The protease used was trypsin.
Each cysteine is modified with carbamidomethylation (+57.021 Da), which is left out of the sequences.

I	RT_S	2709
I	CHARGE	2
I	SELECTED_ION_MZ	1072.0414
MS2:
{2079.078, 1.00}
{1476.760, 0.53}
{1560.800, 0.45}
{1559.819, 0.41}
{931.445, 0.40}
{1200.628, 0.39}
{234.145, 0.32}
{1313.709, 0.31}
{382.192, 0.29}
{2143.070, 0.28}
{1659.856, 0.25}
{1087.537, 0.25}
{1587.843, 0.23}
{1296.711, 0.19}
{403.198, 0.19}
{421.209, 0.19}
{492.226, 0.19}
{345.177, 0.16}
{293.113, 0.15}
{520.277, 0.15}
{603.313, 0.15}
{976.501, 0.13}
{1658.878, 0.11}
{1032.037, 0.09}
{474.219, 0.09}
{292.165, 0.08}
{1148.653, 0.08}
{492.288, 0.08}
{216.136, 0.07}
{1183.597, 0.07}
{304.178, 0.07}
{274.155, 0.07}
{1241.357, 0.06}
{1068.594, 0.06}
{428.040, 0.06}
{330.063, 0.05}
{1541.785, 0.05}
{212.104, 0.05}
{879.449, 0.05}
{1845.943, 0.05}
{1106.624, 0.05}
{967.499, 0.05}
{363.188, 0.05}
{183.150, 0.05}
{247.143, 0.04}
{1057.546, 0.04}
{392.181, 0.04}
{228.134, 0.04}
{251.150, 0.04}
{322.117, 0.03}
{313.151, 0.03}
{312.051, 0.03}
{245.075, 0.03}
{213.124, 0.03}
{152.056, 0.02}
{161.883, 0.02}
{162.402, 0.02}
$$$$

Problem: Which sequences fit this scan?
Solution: KYEVM[+15.9949]YIIRPNIDEESK (confidence 99%)

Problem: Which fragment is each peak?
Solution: 234.145 is y2; 363.188 is y3; 492.226 is y4; 931.445 is y8; 1087.537 is y9; 1200.628 is y10; 1313.709 is y11; 1476.760 is y12; 292.165 is b2; 421.209 is b3; 520.277 is b4; 216.136 is y2-H2O; 345.177 is y3-H2O; 474.219 is y4-H2O; 1183.597 is y10-NH3; 1658.878 is y14-CH4SO; 274.155 is b2-H2O; 403.198 is b3-H2O; 603.313 is b5-CH4SO; 1148.653 is b9-CH4SO; 1845.943 is b15-CH4SO; 2143.070 is prec; 212.104 is internal PN; 228.134 is internal NI; 245.075 is internal DE; 293.113 is internal YE; 392.181 is internal YEV